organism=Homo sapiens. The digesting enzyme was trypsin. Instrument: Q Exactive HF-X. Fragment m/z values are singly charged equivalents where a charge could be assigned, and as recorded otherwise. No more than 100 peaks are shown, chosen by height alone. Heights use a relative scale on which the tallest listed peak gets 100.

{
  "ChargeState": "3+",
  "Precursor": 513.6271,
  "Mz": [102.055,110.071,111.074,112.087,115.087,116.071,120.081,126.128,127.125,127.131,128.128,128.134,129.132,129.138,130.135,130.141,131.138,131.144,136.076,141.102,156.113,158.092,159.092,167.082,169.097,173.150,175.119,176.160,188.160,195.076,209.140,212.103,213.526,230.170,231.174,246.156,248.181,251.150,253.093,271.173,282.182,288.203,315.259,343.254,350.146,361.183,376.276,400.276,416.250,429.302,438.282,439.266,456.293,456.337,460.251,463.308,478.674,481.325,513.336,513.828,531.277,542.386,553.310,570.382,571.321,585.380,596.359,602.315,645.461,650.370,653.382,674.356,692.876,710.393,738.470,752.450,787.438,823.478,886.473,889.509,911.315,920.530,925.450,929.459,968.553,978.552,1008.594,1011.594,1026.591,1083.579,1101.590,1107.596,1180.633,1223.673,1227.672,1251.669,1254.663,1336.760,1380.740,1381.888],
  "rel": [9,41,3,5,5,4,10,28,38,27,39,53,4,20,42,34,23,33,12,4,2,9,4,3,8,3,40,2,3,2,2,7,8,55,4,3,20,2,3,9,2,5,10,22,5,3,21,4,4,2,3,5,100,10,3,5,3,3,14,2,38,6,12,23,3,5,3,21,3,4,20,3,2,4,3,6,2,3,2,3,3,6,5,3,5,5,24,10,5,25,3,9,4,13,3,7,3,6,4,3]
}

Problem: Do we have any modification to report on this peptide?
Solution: Modified: yes (a TMT 6/10/11-plex tag on the N-terminus).

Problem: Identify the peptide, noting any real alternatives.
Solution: [TMT6plex]-WDAPLRDPALR [0.99]

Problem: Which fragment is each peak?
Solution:
* 175.12 = y1
* 288.20 = y2
* 456.29 = y4
* 571.32 = y5
* 1008.59 = y9
* 416.25 = b1
* 531.28 = b2
* 602.32 = b3
* 968.55 = b6
* 1083.58 = b7
* 1180.63 = b8
* 1251.67 = b9
* 158.09 = y1-NH3
* 271.17 = y2-NH3
* 438.28 = y4-H2O
* 439.27 = y4-NH3
* 553.31 = y5-H2O
* 710.39 = y6-NH3
* 823.48 = y7-NH3
* 920.53 = y8-NH3
* 1223.67 = a9
* 141.10 = int AP-CO
* 169.10 = int AP
* 282.18 = int APL
* 112.09 = imm. R-NH3
* 159.09 = imm. W
* 230.17 = cleaved tag
* 126.13 = reporter
* 127.13 = reporter
* 127.13 = reporter
* 128.13 = reporter
* 128.13 = reporter
* 129.13 = reporter
* 129.14 = reporter
* 130.14 = reporter
* 130.14 = reporter
* 131.14 = reporter
* 131.14 = reporter
* 231.17 = cleaved tag iso1

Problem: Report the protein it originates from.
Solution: Progranulin (GRN, P28799), residues 580 to 590.

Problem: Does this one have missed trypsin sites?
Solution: 1 missed: after R6.

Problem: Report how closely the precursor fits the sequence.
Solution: From the calculated m/z, 513.6262, an error of +1.7 ppm follows.

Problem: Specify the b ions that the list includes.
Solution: b1, b2, b3, b6, b7, b8 and b9.